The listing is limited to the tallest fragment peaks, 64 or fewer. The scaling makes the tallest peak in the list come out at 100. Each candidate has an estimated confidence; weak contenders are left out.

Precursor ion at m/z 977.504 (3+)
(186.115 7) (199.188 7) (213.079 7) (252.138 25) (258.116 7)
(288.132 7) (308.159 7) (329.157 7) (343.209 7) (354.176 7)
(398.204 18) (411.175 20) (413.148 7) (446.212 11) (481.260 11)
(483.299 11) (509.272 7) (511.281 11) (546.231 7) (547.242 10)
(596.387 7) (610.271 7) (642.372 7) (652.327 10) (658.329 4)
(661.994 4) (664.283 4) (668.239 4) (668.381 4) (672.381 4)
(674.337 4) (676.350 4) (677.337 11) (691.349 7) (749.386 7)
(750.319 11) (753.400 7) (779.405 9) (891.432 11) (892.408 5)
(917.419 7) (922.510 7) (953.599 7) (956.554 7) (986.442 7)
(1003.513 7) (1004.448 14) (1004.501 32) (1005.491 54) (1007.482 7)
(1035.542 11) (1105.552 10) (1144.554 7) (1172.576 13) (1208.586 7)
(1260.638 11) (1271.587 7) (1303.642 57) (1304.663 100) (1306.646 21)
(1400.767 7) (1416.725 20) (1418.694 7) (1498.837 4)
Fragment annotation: 676.350: y5; 1105.552: y9; 1303.642: y11 +PT; 652.327: y11 2+; 1416.725: y12 +I; 446.212: b8 2+; 1004.501: b9 +L; 1172.576: b11 +PA; 749.386: b14-NH3 2+; 398.204: internal-PATQ
Peptide: DTGHYGFLLPATQIIPTAQETWMAIR, probability 90%
Mods: none
Chemical formula: C134H204N34O38S
Share of listed intensity explained: 24%
Bonds covered: 7 of 25
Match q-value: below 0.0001
From protein: Carboxypeptidase A1 (CPA5, A0A4X1VY02)

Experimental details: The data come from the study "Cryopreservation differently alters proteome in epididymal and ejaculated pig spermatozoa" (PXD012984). Source organism: Sus scrofa domesticus. Sperm pellets extracted in urea/thiourea/CHAPS buffer, cleaned by 1D SDS-PAGE, in-gel trypsin digestion; nanoLC C18 180 min gradient on TripleTOF 5600, data-dependent acquisition for the spectral library and SWATH for quantification. Conditions of this sample: material: spermatozoa. Cleaved with trypsin. Instrument of acquisition: TripleTOF 5600.